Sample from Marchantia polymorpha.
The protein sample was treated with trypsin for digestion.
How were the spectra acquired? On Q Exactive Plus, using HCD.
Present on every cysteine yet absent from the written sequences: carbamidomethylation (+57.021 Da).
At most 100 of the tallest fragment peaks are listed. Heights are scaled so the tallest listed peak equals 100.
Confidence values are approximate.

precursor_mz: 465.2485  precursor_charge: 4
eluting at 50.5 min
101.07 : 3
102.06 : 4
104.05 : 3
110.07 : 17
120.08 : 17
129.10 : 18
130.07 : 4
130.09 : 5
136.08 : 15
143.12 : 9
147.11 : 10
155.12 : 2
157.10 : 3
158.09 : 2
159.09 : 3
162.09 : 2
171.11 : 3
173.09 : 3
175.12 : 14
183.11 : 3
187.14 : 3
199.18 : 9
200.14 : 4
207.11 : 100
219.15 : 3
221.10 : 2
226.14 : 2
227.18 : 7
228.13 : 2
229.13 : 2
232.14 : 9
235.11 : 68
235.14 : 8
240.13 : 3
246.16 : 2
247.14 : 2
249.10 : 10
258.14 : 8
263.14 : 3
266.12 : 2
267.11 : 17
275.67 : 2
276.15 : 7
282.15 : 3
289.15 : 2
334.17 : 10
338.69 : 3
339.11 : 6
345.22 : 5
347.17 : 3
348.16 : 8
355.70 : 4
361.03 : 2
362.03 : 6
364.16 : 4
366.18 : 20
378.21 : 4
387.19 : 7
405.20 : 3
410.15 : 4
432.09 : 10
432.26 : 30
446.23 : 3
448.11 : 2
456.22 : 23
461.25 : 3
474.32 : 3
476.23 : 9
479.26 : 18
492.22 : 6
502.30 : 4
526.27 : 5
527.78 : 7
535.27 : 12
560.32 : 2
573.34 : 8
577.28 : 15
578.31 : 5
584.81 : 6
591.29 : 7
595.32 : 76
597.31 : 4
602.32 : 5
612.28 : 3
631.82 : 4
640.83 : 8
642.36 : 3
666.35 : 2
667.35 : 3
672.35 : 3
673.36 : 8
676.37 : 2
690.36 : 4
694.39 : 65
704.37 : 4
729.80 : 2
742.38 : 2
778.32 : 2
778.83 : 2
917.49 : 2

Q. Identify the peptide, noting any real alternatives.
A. EHVLVPEHQVLTAEEK
Confidence: very high

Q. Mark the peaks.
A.
m/z 101.07: immonium Q
m/z 102.06: a1
m/z 110.07: immonium H
m/z 129.10: y1-H2O
m/z 130.09: y1-NH3
m/z 147.11: y1
m/z 240.13: b4 2+
m/z 249.10: b2-H2O
m/z 258.14: y2-H2O
m/z 267.11: b2
m/z 276.15: y2
m/z 348.16: b3-H2O
m/z 364.16: internal PEH
m/z 366.18: b3
m/z 387.19: y3-H2O
m/z 405.20: y3
m/z 461.25: b4-H2O
m/z 476.23: y4
m/z 479.26: b4
m/z 492.22: internal PEHQ
m/z 526.27: b9-H2O 2+
m/z 527.78: y9 2+
m/z 535.27: b9 2+
m/z 560.32: b5-H2O
m/z 577.28: y5
m/z 584.81: b10 2+
m/z 591.29: internal PEHQV
m/z 631.82: y11-H2O 2+
m/z 640.83: y11 2+
m/z 672.35: y6-H2O
m/z 690.36: y6
m/z 704.37: internal PEHQVL
m/z 917.49: y8
Likely co-fragmented peptide: SFVYSVAR (2+, m/z 464.75): y1 175.12, b2 235.11, y2 246.16, b3 334.17, y3 345.22, y4 432.26, y5 595.32, y6 694.39